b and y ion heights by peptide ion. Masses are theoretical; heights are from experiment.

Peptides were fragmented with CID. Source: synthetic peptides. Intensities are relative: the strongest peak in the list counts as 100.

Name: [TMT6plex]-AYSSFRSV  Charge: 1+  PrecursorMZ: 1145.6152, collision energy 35
[361.219,1%] "y3";[464.271,16%] "b2";[508.288,10%] "y4";[551.303,26%] "b3";[595.320,5%] "y5";
[638.335,23%] "b4";[682.352,8%] "y6";[785.403,32%] "b5";[845.415,8%] "y7";[941.504,100%] "b6";
[1028.536,41%] "b7"

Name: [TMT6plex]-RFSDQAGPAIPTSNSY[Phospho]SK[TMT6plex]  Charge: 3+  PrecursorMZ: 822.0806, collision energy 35
[310.690,2%] "b3 2+";[368.203,9%] "b4 2+";[376.276,14%] "y1";[386.271,1%] "b1";[432.232,4%] "b5 2+";
[454.210,3%] "y5 2+";[463.308,8%] "y2";[467.751,5%] "b6 2+";[496.262,9%] "b7 2+";[497.726,2%] "y6 2+";
[533.340,2%] "b2";[544.788,9%] "b8 2+";[548.250,2%] "y7 2+";[580.307,61%] "b9 2+";[596.776,25%] "y8 2+";
[620.372,16%] "b3";[636.849,100%] "b10 2+";[653.318,6%] "y9 2+";[685.375,7%] "b11 2+";[688.837,4%] "y10 2+";
[706.337,8%] "y3";[735.399,30%] "b4";[737.363,9%] "y11 2+";[765.874,11%] "y12 2+";[779.415,26%] "b13 2+";
[793.369,27%] "y4";[801.392,72%] "y13 2+";[836.436,6%] "b14 2+";[863.457,4%] "b5";[865.422,7%] "y14 2+";
[879.952,4%] "b15 2+";[907.412,9%] "y5";[922.935,4%] "y15 2+";[934.494,6%] "b6";[966.451,3%] "y16 2+";
[991.516,6%] "b7";[994.444,6%] "y6";[1001.467,3%] "b16 2+";[1039.985,3%] "y17 2+";[1044.983,4%] "b17 2+";
[1088.569,2%] "b8";[1095.492,8%] "y7";[1159.606,11%] "b9";[1192.545,57%] "y8";[1272.690,26%] "b10";
[1305.629,3%] "y9";[1369.743,1%] "b11";[1470.790,2%] "b12";[1473.719,1%] "y11"

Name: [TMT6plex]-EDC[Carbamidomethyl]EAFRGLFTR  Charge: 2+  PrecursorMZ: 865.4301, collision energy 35
[359.213,8%] "b1";[423.235,2%] "y3";[474.240,43%] "b2";[484.277,5%] "y8 2+";[536.319,2%] "y4";
[548.799,2%] "y9 2+";[569.263,3%] "b7 2+";[593.341,19%] "y5";[628.814,100%] "y10 2+";[634.270,5%] "b3";
[686.327,40%] "y11 2+";[727.850,4%] "b10 2+";[749.442,4%] "y6";[763.313,15%] "b4";[778.374,16%] "b11 2+";
[834.350,60%] "b5";[896.510,4%] "y7";[967.547,10%] "y8";[981.419,7%] "b6";[1096.590,4%] "y9";
[1137.520,9%] "b7";[1194.541,2%] "b8";[1256.620,26%] "y10";[1307.625,2%] "b9";[1371.647,6%] "y11";
[1454.694,1%] "b10";[1555.741,13%] "b11"

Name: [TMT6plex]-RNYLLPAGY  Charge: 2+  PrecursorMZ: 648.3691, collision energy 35
[239.103,4%] "y2";[310.140,4%] "y3";[386.271,2%] "b1";[388.734,11%] "b4 2+";[407.193,48%] "y4";
[445.276,27%] "b5 2+";[493.803,34%] "b6 2+";[500.314,4%] "b2";[520.277,12%] "y5";[529.321,41%] "b7 2+";
[557.832,52%] "b8 2+";[633.361,1%] "y6";[663.378,4%] "b3";[776.462,20%] "b4";[889.546,100%] "b5";
[986.598,2%] "b6";[1057.636,3%] "b7";[1114.657,5%] "b8"

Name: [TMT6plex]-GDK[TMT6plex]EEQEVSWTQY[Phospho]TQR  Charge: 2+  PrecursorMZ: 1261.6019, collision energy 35
[402.219,21%] "b2";[404.225,4%] "y3";[575.240,1%] "y8 2+";[624.774,1%] "y9 2+";[647.255,8%] "y4";
[689.295,3%] "y10 2+";[730.885,2%] "b9 2+";[759.477,15%] "b3";[775.313,4%] "y5";[817.846,3%] "y12 2+";
[823.925,4%] "b10 2+";[874.449,5%] "b11 2+";[876.361,24%] "y6";[882.367,2%] "y13 2+";[888.519,23%] "b4";
[938.478,7%] "b12 2+";[1017.562,44%] "b5";[1059.993,10%] "b13 2+";[1060.996,100%] "y14 2+";[1062.440,30%] "y7";
[1110.517,5%] "b14 2+";[1118.510,16%] "y15 2+";[1145.620,36%] "b6";[1149.472,61%] "y8";[1174.546,29%] "b15 2+";
[1248.541,9%] "y9";[1274.663,32%] "b7";[1373.731,61%] "b8";[1377.583,7%] "y10";[1460.763,13%] "b9";
[1505.642,3%] "y11";[1634.685,7%] "y12";[1646.843,14%] "b10";[1747.890,8%] "b11";[1763.727,2%] "y13";
[1875.949,10%] "b12"

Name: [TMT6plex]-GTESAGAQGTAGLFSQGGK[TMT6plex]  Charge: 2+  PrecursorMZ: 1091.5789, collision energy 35
[376.276,45%] "y1";[388.239,13%] "b2";[433.297,22%] "y2";[490.319,45%] "y3";[517.282,49%] "b3";
[597.838,2%] "y10 2+";[604.314,34%] "b4";[618.377,25%] "y4";[675.351,48%] "b5";[690.378,3%] "y12 2+";
[705.409,78%] "y5";[725.896,3%] "y13 2+";[732.373,59%] "b6";[803.410,69%] "b7";[852.478,83%] "y6";
[931.468,94%] "b8";[948.487,6%] "y18 2+";[965.562,27%] "y7";[988.490,24%] "b9";[1022.583,98%] "y8";
[1093.620,5%] "y9";[1160.574,53%] "b11";[1194.668,27%] "y10";[1217.596,27%] "b12";[1251.689,100%] "y11";
[1330.680,51%] "b13";[1379.748,28%] "y12";[1450.785,24%] "y13";[1477.748,38%] "b14";[1507.807,56%] "y14";
[1564.781,17%] "b15";[1578.844,19%] "y15";[1665.876,41%] "y16";[1692.839,15%] "b16";[1749.860,10%] "b17";
[1794.918,5%] "y17";[1806.882,24%] "b18";[1895.966,4%] "y18"

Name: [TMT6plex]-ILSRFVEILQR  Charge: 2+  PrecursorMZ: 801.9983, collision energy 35
[303.178,2%] "y2";[343.254,24%] "b1";[416.262,7%] "y3";[456.338,17%] "b2";[473.308,12%] "b6 2+";
[529.346,100%] "y4";[530.817,21%] "y8 2+";[537.829,33%] "b7 2+";[543.370,10%] "b3";[574.333,5%] "y9 2+";
[594.371,21%] "b8 2+";[630.875,7%] "y10 2+";[650.913,36%] "b9 2+";[658.388,14%] "y5";[699.471,17%] "b4";
[714.942,93%] "b10 2+";[757.457,26%] "y6";[846.540,7%] "b5";[904.525,36%] "y7";[945.608,12%] "b6";
[1060.626,2%] "y8";[1074.651,98%] "b7";[1147.658,5%] "y9";[1187.735,17%] "b8";[1260.742,5%] "y10";
[1300.819,24%] "b9";[1428.878,50%] "b10"

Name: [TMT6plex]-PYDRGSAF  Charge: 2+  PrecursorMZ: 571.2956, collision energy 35
[166.086,2%] "y1";[237.123,2%] "y2";[381.177,7%] "y4";[409.722,2%] "b5 2+";[453.238,100%] "b6 2+";
[488.756,33%] "b7 2+";[490.286,3%] "b2";[537.278,24%] "y5";[605.313,25%] "b3";[652.305,2%] "y6";
[815.368,2%] "y7";[905.468,2%] "b6";[976.505,2%] "b7"

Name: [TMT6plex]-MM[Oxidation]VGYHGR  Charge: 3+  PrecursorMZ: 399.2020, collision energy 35
[175.119,8%] "y1";[185.103,31%] "y3 2+";[232.140,39%] "y2";[266.635,20%] "y4 2+";[295.146,35%] "y5 2+";
[344.680,29%] "y6 2+";[361.211,24%] "b1";[369.199,100%] "y3";[418.198,3%] "y7 2+";[482.733,15%] "b6 2+";
[508.246,67%] "b2";[511.243,25%] "b7 2+";[532.263,64%] "y4";[589.284,59%] "y5";[607.315,10%] "b3";
[664.336,36%] "b4";[688.353,7%] "y6";[827.399,13%] "b5"

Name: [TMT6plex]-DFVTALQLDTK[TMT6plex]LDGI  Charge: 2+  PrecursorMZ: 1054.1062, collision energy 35
[345.197,4%] "b1";[492.266,5%] "b2";[591.334,11%] "b3";[692.382,8%] "b4";[763.419,13%] "b5";
[774.492,2%] "y5";[808.477,2%] "y13 2+";[845.993,17%] "b11 2+";[875.540,28%] "y6";[876.503,18%] "b6";
[882.011,2%] "y14 2+";[902.535,8%] "b12 2+";[960.048,100%] "b13 2+";[988.559,8%] "b14 2+";[990.567,15%] "y7";
[1004.561,11%] "b7";[1103.651,8%] "y8";[1117.646,5%] "b8";[1231.710,11%] "y9";[1232.672,25%] "b9";
[1344.794,8%] "y10";[1415.831,5%] "y11";[1516.878,9%] "y12";[1615.947,3%] "y13";[1763.015,2%] "y14"

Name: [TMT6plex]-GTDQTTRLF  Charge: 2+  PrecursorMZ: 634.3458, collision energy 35
[279.170,3%] "y2";[287.192,1%] "b1";[388.239,3%] "b2";[435.271,2%] "y3";[495.264,59%] "b7 2+";
[503.266,100%] "b3";[536.319,4%] "y4";[551.806,27%] "b8 2+";[732.373,10%] "b5";[765.425,80%] "y6";
[833.420,6%] "b6";[880.452,3%] "y7";[981.500,3%] "y8"